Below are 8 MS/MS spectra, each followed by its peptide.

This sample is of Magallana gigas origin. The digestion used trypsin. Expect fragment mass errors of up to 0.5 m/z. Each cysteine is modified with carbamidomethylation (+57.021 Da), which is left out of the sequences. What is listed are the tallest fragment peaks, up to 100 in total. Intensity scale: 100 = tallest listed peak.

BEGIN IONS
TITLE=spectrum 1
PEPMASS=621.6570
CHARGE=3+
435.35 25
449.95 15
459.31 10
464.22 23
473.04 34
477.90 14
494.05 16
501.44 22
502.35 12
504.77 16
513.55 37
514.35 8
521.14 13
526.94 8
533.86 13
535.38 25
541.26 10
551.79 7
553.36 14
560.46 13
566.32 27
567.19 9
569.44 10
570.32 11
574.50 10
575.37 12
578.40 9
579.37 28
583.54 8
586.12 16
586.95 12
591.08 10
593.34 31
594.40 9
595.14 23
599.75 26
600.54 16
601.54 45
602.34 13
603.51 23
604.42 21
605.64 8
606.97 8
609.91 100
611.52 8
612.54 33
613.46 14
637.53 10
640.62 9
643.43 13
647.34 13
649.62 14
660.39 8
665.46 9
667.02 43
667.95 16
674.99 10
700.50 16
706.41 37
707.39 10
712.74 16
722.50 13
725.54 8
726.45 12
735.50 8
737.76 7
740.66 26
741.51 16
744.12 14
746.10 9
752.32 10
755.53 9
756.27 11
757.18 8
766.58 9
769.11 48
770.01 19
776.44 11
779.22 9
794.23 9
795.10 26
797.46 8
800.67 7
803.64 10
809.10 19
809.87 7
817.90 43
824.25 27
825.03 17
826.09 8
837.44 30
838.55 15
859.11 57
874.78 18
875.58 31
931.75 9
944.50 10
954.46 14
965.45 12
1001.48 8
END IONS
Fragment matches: {"464.22": "y4", "593.34": "y5 +E", "706.41": "y6 +L", "837.44": "y7 +M", "965.45": "y8 +Q", "533.86": "y9²⁺ +T", "569.44": "y10²⁺ +A", "755.53": "y13²⁺ +VIC", "566.32": "b6", "726.45": "b7 +C", "797.46": "b8 +A", "449.95": "b9²⁺ +T", "513.55": "b10²⁺ +Q", "700.50": "b13²⁺ +MLE", "744.12": "b14²⁺ +S", "859.11": "b16²⁺ +MV", "567.19": "b6 iso1", "594.40": "y5 iso1", "707.39": "y6 iso1", "838.55": "y7 iso1"}
Proposed peptide: AGKPVICATQMLESMVK (prob. 99%)

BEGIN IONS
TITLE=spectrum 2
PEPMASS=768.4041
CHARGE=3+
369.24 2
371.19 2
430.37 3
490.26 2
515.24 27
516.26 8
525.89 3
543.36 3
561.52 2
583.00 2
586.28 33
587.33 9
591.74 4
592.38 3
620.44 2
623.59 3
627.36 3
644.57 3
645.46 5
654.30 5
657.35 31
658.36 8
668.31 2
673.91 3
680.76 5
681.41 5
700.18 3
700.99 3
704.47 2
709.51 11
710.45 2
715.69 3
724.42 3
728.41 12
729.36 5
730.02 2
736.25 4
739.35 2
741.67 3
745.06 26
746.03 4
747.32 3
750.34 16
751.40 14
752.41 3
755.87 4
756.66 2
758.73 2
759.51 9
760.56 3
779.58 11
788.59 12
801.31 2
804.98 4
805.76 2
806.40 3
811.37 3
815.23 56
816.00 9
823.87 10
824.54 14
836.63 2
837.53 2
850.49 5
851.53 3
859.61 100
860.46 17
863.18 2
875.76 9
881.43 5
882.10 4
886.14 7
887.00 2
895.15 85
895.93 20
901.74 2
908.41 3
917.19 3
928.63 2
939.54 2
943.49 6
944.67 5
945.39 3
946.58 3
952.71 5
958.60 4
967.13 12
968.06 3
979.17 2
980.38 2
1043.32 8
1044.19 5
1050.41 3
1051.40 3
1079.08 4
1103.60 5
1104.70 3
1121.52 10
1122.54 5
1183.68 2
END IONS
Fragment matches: {"515.24": "y5", "586.28": "y6 +A", "657.35": "y7 +A", "728.41": "y8 +A", "591.74": "y14²⁺", "967.13": "y24²⁺", "371.19": "b4", "908.41": "b11", "1121.52": "b14 +AAA", "709.51": "b18²⁺", "745.06": "b19²⁺ +A", "788.59": "b20²⁺ +S", "823.87": "b21²⁺ +A", "859.61": "b22²⁺ +A", "895.15": "b23²⁺ +A", "1043.32": "b26²⁺ +PAE", "779.58": "b20-H2O²⁺", "815.23": "y9 or b21-H2O²⁺", "516.26": "y5 iso1", "587.33": "y6 iso1", "658.36": "y7 iso1", "729.36": "y8 iso1", "1122.54": "b14 iso1"}
Proposed peptide: LASVPSGGPAAAAAPAAGASAAAPAEAK (prob. 99%)

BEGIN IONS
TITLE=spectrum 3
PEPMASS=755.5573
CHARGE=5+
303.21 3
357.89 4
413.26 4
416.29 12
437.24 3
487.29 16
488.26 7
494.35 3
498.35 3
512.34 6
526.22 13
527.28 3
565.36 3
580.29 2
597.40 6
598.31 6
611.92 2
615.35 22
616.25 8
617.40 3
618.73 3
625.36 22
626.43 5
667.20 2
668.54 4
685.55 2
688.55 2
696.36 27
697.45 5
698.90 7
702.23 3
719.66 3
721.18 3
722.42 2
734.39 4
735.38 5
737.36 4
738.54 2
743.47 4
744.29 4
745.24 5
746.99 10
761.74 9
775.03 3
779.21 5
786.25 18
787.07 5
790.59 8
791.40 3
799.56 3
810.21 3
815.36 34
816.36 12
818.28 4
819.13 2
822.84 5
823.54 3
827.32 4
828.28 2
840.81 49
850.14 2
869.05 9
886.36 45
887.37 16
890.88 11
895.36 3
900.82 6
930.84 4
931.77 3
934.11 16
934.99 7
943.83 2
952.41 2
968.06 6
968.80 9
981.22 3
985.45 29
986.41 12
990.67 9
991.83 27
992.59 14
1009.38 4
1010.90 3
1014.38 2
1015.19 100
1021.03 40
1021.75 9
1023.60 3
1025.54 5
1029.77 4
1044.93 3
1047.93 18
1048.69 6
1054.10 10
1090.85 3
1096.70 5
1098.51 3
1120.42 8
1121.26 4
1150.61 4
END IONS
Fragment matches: {"303.21": "y2 +QR", "416.29": "y3 +L", "487.29": "y4 +A", "615.35": "y5 +Q", "985.45": "y9", "1021.03": "b27³⁺", "1054.10": "b28³⁺ +V", "1120.42": "b30³⁺ +QA", "488.26": "y4 iso1", "616.25": "y5 iso1", "986.41": "y9 iso1"}
Proposed peptide: DVDETKDWIDEKDEALNSDNFGHDLASVQALQR (prob. 98%)

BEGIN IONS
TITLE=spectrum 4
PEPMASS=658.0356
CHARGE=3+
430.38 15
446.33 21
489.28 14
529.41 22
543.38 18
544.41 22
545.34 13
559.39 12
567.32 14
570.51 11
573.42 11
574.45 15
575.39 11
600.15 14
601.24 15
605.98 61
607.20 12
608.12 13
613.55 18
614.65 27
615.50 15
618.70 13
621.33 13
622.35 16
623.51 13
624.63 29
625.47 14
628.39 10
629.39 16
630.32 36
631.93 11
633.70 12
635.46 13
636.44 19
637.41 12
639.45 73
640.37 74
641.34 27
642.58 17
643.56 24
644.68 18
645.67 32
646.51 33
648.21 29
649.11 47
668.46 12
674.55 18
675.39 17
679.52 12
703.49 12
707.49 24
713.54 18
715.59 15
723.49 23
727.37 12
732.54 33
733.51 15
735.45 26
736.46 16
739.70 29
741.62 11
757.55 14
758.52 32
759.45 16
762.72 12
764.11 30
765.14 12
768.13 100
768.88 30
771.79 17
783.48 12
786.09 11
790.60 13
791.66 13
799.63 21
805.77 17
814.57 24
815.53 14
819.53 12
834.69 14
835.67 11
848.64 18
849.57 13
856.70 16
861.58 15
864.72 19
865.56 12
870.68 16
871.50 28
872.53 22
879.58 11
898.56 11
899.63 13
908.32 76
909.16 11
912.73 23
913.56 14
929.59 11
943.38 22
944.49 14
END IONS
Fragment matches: {"446.33": "y4", "559.39": "y5 +L", "757.55": "y7 +VV", "814.57": "y8 +G", "630.32": "y12²⁺", "715.59": "y14²⁺ +GI", "543.38": "b6", "764.11": "b16²⁺", "649.11": "b14-H2O²⁺", "815.53": "y8 iso1"}
Proposed peptide: LGSTAIGIQTSEGVVLAVEK (prob. 95%)

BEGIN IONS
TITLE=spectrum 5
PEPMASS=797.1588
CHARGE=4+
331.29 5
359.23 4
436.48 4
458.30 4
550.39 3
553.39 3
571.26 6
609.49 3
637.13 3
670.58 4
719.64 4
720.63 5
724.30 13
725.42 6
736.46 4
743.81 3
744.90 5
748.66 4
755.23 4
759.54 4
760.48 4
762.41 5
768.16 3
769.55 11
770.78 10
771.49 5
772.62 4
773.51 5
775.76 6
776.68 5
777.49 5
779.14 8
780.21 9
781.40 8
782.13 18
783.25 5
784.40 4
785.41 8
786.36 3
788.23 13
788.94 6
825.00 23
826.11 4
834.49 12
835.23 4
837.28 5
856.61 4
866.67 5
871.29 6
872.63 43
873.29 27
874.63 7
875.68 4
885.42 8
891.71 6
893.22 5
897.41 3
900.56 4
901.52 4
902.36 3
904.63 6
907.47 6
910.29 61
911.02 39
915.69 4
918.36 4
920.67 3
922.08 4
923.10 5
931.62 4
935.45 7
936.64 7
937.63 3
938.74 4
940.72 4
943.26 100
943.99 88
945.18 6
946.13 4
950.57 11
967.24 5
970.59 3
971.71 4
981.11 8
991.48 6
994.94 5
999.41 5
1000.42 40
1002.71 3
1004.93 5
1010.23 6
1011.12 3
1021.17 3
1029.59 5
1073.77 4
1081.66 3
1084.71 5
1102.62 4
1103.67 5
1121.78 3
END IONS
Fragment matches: {"724.30": "y6", "825.00": "y14²⁺", "834.49": "y23³⁺", "872.63": "y24³⁺ +D", "910.29": "y25³⁺ +L", "943.26": "y26³⁺ +V", "359.23": "b4", "458.30": "b5 +V", "571.26": "b6 +L", "773.51": "b8 +DS", "769.55": "b16²⁺", "780.21": "y21-H2O³⁺", "725.42": "y6 iso1"}
Proposed peptide: TSGIVLDSGDGVSHIVPIYEGFAFPHAIMR (prob. 99%)

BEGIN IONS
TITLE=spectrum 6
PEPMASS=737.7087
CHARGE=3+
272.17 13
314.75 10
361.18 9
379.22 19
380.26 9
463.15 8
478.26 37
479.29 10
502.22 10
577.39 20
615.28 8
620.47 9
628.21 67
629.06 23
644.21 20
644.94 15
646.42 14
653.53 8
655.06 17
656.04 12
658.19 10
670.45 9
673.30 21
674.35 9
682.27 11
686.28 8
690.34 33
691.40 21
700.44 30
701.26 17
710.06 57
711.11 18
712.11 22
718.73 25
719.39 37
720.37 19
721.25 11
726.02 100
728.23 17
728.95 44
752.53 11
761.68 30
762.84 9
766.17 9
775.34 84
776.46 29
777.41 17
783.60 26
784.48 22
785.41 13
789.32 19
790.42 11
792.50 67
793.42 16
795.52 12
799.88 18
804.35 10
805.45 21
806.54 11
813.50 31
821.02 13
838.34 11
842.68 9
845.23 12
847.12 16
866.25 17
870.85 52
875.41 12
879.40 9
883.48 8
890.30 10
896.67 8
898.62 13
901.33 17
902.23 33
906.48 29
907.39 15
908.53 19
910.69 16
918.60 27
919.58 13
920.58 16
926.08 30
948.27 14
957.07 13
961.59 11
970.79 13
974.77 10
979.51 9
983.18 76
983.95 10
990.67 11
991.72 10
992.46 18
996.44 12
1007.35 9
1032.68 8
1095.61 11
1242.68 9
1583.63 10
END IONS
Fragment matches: {"361.18": "y3 +ADR", "628.21": "y6 +PGI", "314.75": "y6²⁺", "775.34": "y7 +F", "906.48": "y8 +M", "1007.35": "y9 +T", "712.11": "y14²⁺", "761.68": "y15²⁺ +V", "910.69": "y18²⁺ +ANI", "463.15": "b4", "577.39": "b5 +N", "690.34": "b6 +I", "789.32": "b7 +V", "653.53": "b13²⁺", "718.73": "b14²⁺ +M", "1583.63": "b15 +F", "792.50": "b15²⁺", "926.08": "b18²⁺ +PGI", "961.59": "b19²⁺ +A", "983.18": "y19-H2O²⁺", "673.30": "b6-NH3", "710.06": "b14-H2O²⁺", "629.06": "y6 iso1", "674.35": "b6-NH3 iso1", "776.46": "y7 iso1", "790.42": "b7 iso1", "907.39": "y8 iso1"}
Proposed peptide: DLYANIVLSGGTTMFPGIADR (prob. 99%)

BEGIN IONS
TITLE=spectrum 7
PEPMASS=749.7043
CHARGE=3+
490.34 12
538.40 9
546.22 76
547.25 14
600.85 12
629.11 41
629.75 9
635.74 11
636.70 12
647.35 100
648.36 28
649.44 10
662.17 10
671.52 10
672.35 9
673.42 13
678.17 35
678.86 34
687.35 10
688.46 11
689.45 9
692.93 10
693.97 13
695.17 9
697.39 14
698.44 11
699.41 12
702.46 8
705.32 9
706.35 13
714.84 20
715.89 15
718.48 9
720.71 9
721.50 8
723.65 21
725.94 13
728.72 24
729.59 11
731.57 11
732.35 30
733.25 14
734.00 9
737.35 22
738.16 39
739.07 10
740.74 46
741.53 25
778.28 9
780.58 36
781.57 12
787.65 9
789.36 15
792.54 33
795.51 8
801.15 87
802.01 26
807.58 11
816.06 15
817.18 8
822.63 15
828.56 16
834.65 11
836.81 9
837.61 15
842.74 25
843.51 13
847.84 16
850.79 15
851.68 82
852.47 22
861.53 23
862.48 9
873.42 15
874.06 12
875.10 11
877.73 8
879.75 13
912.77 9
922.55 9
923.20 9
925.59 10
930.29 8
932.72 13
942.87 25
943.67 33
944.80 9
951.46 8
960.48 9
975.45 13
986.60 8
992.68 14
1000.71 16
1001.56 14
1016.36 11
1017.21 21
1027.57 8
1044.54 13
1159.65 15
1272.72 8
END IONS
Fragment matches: {"546.22": "y4", "647.35": "y5 +T", "861.53": "y7 +DV", "975.45": "y8 +N", "837.61": "y14²⁺", "951.46": "y16²⁺ +DI", "1044.54": "b9", "1159.65": "b10 +D", "1272.72": "b11 +I", "693.97": "b12²⁺ +N", "801.15": "b14²⁺ +DV", "851.68": "b15²⁺ +T", "547.25": "y4 iso1", "648.36": "y5 iso1", "862.48": "y7 iso1"}
Proposed peptide: FVVDIDKNIDINDVTPNCR (prob. 99%)

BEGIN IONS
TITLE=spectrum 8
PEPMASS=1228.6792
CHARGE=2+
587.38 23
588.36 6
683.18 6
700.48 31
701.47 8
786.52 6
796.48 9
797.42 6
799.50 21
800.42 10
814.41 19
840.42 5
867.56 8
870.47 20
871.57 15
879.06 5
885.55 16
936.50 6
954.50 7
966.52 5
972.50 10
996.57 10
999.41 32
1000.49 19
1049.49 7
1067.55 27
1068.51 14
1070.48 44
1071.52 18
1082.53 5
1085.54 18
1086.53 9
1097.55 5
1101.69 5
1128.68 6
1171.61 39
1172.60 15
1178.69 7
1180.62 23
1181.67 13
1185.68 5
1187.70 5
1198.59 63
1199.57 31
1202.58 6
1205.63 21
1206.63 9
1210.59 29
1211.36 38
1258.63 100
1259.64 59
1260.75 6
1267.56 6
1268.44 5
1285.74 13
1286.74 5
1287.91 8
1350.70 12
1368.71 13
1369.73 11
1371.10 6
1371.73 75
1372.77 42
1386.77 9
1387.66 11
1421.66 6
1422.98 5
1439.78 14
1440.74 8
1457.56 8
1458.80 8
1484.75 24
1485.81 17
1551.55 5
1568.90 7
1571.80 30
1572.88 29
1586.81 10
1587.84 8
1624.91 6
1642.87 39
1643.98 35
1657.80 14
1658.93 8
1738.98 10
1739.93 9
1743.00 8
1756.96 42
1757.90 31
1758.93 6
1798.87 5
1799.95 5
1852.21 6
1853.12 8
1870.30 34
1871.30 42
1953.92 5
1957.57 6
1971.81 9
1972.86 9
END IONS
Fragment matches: {"587.38": "y5", "700.48": "y6 +I", "799.50": "y7 +V", "870.47": "y8 +A", "999.41": "y9 +E", "1070.48": "y10 +A", "1171.61": "y11 +T", "1258.63": "y12 +S", "1371.73": "y13 +L", "1484.75": "y14 +L", "1571.80": "y15 +S", "1642.87": "y16 +A", "1798.87": "y18 +GV", "814.41": "b9", "885.55": "b10 +A", "972.50": "b11 +S", "1085.54": "b12 +L", "1198.59": "b13 +L", "1285.74": "b14 +S", "1386.77": "b15 +T", "1457.56": "b16 +A", "1586.81": "b17 +E", "1657.80": "b18 +A", "1756.96": "b19 +V", "1624.91": "y16-H2O", "796.48": "b9-H2O", "867.56": "b10-H2O", "954.50": "b11-H2O", "1067.55": "b12-H2O", "1180.62": "b13-H2O", "1267.56": "b14-H2O", "1368.71": "b15-H2O", "1439.78": "b16-H2O", "1568.90": "b17-H2O", "1738.98": "b19-H2O", "588.36": "y5 iso1", "701.47": "y6 iso1", "797.42": "b9-H2O iso1", "800.42": "y7 iso1", "1000.49": "y9 iso1", "1068.51": "b12-H2O iso1", "1071.52": "y10 iso1", "1086.53": "b12 iso1", "1172.60": "y11 iso1", "1181.67": "b13-H2O iso1", "1199.57": "b13 iso1", "1259.64": "y12 iso1", "1268.44": "b14-H2O iso1", "1286.74": "b14 iso1", "1369.73": "b15-H2O iso1", "1372.77": "y13 iso1", "1440.74": "b16-H2O iso1", "1485.81": "y14 iso1", "1572.88": "y15 iso1", "1587.84": "b17 iso1", "1643.98": "y16 iso1", "1658.93": "b18 iso1", "1739.93": "b19-H2O iso1", "1757.90": "b19 iso1", "1799.95": "y18 iso1"}
Proposed peptide: TAIVDASGVASLLSTAEAVITEIPK (prob. 99%)